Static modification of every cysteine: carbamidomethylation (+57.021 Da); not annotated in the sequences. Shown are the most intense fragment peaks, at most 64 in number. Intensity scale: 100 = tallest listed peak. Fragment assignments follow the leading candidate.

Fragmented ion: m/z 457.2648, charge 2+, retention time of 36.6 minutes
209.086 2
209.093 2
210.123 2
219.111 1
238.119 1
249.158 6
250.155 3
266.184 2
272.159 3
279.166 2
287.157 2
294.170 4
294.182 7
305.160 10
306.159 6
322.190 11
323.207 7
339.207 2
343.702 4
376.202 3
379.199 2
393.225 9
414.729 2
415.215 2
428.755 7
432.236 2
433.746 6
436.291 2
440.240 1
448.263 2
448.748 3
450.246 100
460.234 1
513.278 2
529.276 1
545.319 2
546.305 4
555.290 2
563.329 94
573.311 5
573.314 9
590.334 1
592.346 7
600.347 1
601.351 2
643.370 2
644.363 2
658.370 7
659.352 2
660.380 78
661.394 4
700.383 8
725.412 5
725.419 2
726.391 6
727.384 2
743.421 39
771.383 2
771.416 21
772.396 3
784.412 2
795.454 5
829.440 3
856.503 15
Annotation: 322.190 is y2 +FR | 393.225 is y3 +A | 450.246 is y4 +G | 563.329 is y5 +L | 660.380 is y6 +P | 743.421 is y7 +T[-18.0106] | 856.503 is y8 +L | 428.755 is y8 2+ | 592.346 is b7 | 305.160 is y2-NH3 | 376.202 is y3-NH3 | 432.236 is y4-H2O | 546.305 is y5-NH3 | 725.412 is y7-H2O | 726.391 is y7-NH3 | 448.263 is precursor-H2O 2+ | 219.111 is internal AF | 294.182 is internal LT[-18.0106]P
Sequences that fit:
- GLT[-18.0106]PLGAFR | 90%
Modified residues: dehydration on T3
Elemental formula: C43H68N12O10
Precursor mass error: -3.4 ppm
Intensity explained: 72%
Protein's organism: Caulobacter vibrioides
Order taken from the database: F8-R9

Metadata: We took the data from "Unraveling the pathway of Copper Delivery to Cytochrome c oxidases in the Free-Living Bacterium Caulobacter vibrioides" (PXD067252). Species: Caulobacter vibrioides NA1000. Digestion enzyme: trypsin. Which instrument? timsTOF Pro.